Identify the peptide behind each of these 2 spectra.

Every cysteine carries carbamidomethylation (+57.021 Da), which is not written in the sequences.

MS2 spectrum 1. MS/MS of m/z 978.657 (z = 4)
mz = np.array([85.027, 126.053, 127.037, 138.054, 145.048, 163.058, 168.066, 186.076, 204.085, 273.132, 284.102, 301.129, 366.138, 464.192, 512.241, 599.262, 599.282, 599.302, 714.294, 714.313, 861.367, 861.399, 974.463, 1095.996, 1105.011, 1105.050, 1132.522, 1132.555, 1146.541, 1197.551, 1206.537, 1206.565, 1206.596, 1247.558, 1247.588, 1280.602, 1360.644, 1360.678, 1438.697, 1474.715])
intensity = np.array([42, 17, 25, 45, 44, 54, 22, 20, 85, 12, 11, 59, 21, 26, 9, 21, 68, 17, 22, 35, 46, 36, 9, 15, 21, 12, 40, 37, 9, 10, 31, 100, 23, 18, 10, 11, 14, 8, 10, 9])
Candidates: {"YHYN(HexNAc2Hex8)GTLLDGTLFDSSYSR": "90%"}
Backbone bonds with an ion: 10 of 18; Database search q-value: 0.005
Fragment ions: Y1++ (1206.57), HexNAc oxonium (204.09), y(5) (599.28), b(2) (301.13), y(7) (861.37), HexNAc fragment oxonium (138.05), y(10) (1132.52), y(6) (714.31), b(3) (464.19), HexNAc-2H2O oxonium (168.07), HexHexNAc oxonium (366.14), Y0++ (1105.01), HexNAc-H2O oxonium (186.08), y(11) (1247.56), y(12) (1360.64), a(2) (273.13), y(4) (512.24), y(8) (974.46)

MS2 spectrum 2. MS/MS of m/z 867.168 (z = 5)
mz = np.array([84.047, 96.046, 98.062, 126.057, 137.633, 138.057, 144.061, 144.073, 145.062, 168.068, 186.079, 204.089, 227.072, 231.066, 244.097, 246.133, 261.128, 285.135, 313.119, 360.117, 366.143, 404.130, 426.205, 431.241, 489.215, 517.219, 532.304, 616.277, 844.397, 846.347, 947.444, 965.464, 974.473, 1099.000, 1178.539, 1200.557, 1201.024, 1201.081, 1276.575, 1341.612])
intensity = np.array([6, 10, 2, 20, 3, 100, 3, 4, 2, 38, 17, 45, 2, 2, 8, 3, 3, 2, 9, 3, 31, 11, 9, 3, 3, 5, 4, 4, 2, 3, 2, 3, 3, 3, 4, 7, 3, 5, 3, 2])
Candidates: {"DQCIVDDITYNVNDTFHK plus an N-glycan near 2134 Da; its composition is open, taking the precursor as the M+1 isotope peak": "90%"}
Fragment ions: HexNAc fragment oxonium (138.06), HexNAc oxonium (204.09), HexNAc-2H2O oxonium (168.07), HexHexNAc oxonium (366.14), HexNAc-H2O oxonium (186.08), b(3) (404.13), b(2) (244.10), Y1++ (1200.56), b(5) (616.28), Y0++ (1099.00), y(3) (431.24), y(8) (974.47), internal-FH (285.14)

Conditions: Source species: Homo sapiens. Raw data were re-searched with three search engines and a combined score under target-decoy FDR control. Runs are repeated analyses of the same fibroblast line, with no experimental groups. The peptides result from digestion with trypsin. The peptides were measured on TripleTOF 5600.